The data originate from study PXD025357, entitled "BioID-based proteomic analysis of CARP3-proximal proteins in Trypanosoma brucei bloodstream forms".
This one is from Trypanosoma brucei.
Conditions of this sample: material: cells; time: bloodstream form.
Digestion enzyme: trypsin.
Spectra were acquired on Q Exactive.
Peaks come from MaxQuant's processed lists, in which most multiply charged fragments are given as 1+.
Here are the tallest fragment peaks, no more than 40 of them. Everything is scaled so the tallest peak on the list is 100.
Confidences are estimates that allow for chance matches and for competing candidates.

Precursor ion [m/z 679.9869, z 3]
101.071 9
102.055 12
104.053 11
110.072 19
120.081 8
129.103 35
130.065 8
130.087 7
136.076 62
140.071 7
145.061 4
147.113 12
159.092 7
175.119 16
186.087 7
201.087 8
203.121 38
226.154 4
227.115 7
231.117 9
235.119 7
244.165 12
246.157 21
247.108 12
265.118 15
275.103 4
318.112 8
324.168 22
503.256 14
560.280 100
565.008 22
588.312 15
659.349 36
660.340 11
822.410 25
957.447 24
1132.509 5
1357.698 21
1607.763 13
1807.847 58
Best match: MVAEAEKFAEEDRANAEK
Conf.: tentative
Neutral mass: 2036.939 Da
Assigned peaks: {"102.055": "imm E", "104.053": "imm M", "120.081": "imm F", "129.103": "y1-H2O", "130.087": "y1-NH3", "147.113": "y1", "203.121": "a2", "231.117": "b2", "1607.763": "y14", "1807.847": "y16"}